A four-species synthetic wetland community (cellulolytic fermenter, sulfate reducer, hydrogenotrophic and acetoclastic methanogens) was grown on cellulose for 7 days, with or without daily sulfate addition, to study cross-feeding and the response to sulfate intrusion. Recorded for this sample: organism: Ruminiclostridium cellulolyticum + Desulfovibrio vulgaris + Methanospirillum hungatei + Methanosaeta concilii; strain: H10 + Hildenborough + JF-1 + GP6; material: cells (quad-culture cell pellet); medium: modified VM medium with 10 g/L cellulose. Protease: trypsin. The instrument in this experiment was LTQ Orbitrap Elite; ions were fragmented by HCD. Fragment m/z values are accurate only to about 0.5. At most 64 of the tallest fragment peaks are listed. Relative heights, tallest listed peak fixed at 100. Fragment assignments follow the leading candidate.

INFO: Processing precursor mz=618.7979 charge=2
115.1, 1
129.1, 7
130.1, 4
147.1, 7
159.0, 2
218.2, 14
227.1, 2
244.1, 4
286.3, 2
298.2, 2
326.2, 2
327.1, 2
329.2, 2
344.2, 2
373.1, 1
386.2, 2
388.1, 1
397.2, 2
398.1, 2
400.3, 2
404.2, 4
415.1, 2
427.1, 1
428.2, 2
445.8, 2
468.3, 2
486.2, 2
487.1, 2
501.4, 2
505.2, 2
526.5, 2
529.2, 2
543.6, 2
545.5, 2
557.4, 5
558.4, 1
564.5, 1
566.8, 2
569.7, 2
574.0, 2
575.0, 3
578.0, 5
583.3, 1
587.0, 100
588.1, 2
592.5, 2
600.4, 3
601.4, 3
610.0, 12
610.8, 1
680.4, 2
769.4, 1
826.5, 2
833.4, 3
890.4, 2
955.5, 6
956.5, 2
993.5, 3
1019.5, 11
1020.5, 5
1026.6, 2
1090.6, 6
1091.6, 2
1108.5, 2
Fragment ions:
- 147.1: y1 +K
- 218.2: y2 +A
- 404.2: y4 +GE
- 993.5: y9
- 244.1: b2 +SR
- 428.2: b4 +AI
- 557.4: b5 +E
- 833.4: b7 +M(+15.99)E
- 890.4: b8 +G
- 1019.5: b9 +E
- 1090.6: b10 +A
- 129.1: y1-H2O
- 610.0: precursor-H2O(2+)
- 558.4: b5 13C
- 1020.5: b9 13C
- 1091.6: b10 13C
Proposed sequence: SRAIEM(+15.99)EGEAK, 99%
Modified residues: oxidation on M6
Monoisotopic mass: 1235.5816 Da
Matched intensity: 31%
Protein: Band 7 protein (Ccel_1382, B8I1D8)
Position in protein: 340-350
Species: Ruminiclostridium cellulolyticum